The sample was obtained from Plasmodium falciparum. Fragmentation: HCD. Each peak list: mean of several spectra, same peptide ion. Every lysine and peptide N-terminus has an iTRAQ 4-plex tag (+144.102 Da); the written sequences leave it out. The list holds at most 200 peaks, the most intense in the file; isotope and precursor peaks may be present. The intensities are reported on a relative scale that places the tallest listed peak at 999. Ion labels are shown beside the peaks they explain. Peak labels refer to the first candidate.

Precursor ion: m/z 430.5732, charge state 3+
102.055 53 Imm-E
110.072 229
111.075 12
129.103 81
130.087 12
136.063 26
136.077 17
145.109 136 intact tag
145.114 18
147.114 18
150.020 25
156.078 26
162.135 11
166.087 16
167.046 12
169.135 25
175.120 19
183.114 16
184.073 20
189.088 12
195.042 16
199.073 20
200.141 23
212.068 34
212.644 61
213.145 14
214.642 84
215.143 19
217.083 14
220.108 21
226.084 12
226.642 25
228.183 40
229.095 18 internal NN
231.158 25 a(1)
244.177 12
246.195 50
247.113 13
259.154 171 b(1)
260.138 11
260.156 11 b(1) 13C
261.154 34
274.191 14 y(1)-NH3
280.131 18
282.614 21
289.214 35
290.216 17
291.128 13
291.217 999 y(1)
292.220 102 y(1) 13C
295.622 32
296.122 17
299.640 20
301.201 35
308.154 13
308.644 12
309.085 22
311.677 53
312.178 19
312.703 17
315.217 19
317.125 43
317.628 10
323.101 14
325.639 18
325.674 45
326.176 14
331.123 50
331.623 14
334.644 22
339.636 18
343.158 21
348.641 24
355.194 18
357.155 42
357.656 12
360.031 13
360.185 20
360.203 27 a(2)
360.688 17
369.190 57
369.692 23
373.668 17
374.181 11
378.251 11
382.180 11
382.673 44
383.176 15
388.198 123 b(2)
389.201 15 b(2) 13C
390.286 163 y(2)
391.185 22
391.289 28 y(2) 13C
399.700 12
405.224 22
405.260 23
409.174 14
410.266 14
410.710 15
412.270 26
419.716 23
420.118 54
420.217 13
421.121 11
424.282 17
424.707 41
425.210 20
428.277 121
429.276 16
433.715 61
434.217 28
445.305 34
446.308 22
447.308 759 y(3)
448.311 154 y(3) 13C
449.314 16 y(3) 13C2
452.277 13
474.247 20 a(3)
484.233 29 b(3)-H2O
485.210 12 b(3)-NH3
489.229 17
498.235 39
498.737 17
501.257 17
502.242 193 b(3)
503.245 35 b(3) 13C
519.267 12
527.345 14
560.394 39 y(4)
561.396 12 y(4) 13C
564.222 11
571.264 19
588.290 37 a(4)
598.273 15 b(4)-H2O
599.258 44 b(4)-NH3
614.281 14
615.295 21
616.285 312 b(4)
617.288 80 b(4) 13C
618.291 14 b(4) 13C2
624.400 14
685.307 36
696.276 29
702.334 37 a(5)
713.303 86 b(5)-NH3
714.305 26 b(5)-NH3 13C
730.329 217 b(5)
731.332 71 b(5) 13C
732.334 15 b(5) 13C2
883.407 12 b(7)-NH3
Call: NENNNIGVK
Certainty: almost certain
Lower-ranked matches: n/a
Modifications: only the fixed ones | Elemental formula: C48[13C]6H92N16[15N]2O18 | Intensity explained: 58% | Bonds covered: 8 of 8